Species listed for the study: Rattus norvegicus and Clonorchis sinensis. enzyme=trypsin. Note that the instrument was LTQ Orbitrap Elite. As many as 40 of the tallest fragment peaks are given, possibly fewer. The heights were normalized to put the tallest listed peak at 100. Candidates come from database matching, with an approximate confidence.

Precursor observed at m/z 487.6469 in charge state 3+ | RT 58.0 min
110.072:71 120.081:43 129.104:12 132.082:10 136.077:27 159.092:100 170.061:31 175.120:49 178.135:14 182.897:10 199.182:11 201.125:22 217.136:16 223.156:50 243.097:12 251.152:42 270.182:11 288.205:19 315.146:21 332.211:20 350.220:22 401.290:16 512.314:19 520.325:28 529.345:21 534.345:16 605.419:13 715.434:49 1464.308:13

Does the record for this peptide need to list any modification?
No, there is none to report.

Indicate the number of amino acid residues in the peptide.
Length: 12 residues.

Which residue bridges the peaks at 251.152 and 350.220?
The gap comes to 99.068. The residue that fits is valine (V), residue mass 99.068.

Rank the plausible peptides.
HIVLGLIWQLIR (very strong, 99%)

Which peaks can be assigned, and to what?
mz,ion
175.120,y1
288.205,y2
401.290,y3
529.345,y4
715.434,y5
251.152,b2
350.220,b3
520.325,b5
512.314,y4-NH3
332.211,b3-H2O
223.156,a2
270.182,internal VLG
315.146,internal WQ
110.072,H immonium
159.092,W immonium

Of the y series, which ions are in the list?
y1, y2, y3, y4 and y5.

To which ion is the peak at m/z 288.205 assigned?
m/z 288.205 represents y2, namely the last 2 residues (IR), charge 1+.

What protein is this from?
Plastin-2 (CSKR_110003, A0A8T1MQR3, Clonorchis sinensis), residues 221 to 232.

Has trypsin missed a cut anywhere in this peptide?
Zero missed sites.